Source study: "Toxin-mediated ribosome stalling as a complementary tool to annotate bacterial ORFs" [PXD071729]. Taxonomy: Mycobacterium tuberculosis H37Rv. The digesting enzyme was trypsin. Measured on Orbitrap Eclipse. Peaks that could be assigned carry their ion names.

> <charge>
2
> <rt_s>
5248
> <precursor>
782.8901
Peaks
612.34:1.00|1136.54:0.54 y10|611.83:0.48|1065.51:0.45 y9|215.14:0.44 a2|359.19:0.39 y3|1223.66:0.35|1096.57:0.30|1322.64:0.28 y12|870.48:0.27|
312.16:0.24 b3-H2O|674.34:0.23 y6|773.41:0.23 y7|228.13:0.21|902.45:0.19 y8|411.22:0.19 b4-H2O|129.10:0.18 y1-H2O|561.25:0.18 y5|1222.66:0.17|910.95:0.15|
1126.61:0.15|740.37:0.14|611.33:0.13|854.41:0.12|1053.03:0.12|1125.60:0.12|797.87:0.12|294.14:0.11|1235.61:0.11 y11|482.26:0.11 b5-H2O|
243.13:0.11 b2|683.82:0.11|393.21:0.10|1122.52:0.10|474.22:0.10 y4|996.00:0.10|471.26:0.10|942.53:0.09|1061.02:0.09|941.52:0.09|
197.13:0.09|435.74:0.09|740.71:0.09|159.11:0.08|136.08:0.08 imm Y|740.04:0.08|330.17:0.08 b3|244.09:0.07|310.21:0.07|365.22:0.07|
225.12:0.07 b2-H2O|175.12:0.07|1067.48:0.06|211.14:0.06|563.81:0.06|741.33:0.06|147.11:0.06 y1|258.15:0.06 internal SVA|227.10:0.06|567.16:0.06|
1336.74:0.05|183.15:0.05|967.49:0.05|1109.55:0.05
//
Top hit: EISVAYEVLSDPDK
Confidence: high
Modified residues: none
Elemental formula: C69H109N15O26
Calculated monoisotopic mass: 1563.7668 Da
Error: -0.7 ppm
Bond coverage: 11 of 13
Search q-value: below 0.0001
Source protein: Chaperone protein DnaJ 2 (dnaJ2, P9WNV7)
Protein positions: 47-60
Taxon: Mycobacterium tuberculosis
Order not fixed by the main ion series: E1-I2, P12-D13